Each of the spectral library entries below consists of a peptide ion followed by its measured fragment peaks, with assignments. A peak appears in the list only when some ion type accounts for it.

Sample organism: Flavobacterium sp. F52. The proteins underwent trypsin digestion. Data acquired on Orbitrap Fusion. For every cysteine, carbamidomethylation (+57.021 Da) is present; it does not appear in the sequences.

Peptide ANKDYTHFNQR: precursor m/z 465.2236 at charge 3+
351.177 8 y5^2
400.195 6 y3-NH3
401.700 16 y6^2
407.177 10 b7-NH3^2
417.221 35 y3
429.208 7 b4
441.544 27 y10^3
459.545 31 precursor-NH3^3
483.231 18 y7^2
531.743 8 y8-H2O^2
540.745 62 y8^2
564.286 100 y4
596.279 13 y9-NH3^2
604.792 77 y9^2
653.302 11 y10-NH3^2
661.815 15 y10^2
701.343 46 y5
802.391 18 y6
965.458 14 y7
1080.485 8 y8
Probability correct: 0.99

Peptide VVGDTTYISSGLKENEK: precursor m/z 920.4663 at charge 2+
371.190 15 b4
373.171 20 y3-NH3
390.203 14 y3
444.245 24 a5
472.238 65 b5
519.237 18 y4
555.274 46 b6-H2O
573.277 33 b6
647.339 25 y5
718.341 26 b7-H2O
735.373 39 y13^2
736.352 67 b7
792.881 15 y14^2
812.895 16 y15-NH3^2
817.446 37 y7
821.402 100 y15^2
870.937 38 y16^2
904.468 28 y8
911.464 22 precursor-H2O^2
911.964 68 precursor-NH3^2
991.503 77 y9
1104.579 27 y10
Probability correct: 0.85
Other contenders: VVGDTTYLSSGLKENEK (prob. 0.10)

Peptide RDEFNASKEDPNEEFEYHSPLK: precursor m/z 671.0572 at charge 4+
357.247 25 y3
401.176 28 b3
444.278 61 y4
510.758 33 y8^2
539.246 38 b9^2
548.243 46 b4
581.341 37 y5
596.762 100 b10^2
662.288 57 b5
666.558 21 precursor-H2O^4
666.797 47 precursor-NH3^4
702.307 46 b12^2
702.810 71 b12^2+i
733.324 63 b6
744.398 57 y6
745.349 28 y12^2
766.830 64 b13^2
775.659 17 b19^3
792.357 20 a7
802.353 23 b7-H2O
820.355 56 b7
822.346 23 b14-H2O^2
831.354 47 b14^2
831.853 84 b14^2+i
858.380 25 y14-H2O^2
873.445 40 y7
1020.514 26 y8
Probability correct: 0.99

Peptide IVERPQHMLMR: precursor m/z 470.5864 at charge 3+
289.134 2 y2-NH3
385.220 4 internal-VER
419.242 8 y3
456.729 3 y7^2
496.262 3 b8^2
526.270 3 y8-NH3^2
534.779 8 y8^2
550.282 19 y4
590.292 3 y9-H2O^2
590.789 10 y9-NH3^2
599.301 58 y9^2
640.321 13 y10-NH3^2
648.834 100 y10^2
687.339 6 y5
695.418 3 a6
723.412 10 b6
860.473 3 b7
912.450 11 y7
Probability correct: 0.99